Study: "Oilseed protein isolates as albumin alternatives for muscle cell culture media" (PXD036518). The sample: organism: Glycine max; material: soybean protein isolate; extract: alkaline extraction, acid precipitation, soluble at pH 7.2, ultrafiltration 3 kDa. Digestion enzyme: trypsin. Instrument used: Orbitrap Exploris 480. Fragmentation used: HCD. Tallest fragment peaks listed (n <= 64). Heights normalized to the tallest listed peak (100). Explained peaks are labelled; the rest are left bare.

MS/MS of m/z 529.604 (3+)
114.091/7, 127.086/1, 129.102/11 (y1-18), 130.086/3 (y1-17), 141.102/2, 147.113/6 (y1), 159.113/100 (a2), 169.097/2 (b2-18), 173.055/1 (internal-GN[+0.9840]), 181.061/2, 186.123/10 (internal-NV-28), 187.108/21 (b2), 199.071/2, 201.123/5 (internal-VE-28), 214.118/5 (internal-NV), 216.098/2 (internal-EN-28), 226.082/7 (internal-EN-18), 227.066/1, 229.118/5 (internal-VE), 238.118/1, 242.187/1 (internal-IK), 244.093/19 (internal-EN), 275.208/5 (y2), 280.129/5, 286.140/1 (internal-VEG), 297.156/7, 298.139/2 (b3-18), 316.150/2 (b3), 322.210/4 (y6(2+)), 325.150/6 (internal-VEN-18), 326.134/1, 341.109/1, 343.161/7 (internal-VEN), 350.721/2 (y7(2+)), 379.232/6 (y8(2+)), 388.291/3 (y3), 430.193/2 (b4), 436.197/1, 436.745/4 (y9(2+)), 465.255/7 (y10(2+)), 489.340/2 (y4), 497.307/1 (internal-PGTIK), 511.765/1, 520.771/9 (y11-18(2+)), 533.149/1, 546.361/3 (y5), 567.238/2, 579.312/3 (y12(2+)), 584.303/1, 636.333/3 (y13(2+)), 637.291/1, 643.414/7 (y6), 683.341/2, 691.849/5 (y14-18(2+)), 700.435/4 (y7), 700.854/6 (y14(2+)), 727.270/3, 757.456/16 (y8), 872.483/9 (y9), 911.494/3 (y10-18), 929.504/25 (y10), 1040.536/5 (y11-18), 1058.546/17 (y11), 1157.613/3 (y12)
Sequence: SVENVEGN[+0.9840]GGPGTIKK - very strong
Mods: deamidation on N8 | Molecular formula: C66H111N19O26 | Calculated monoisotopic mass: 1585.7948 Da | Intensity explained: 90% | Backbone bonds with an ion: 14 of 15 | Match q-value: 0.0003 | Precursor neutral mass: 1585.790 Da | Residues whose order the peaks leave open: S1-V2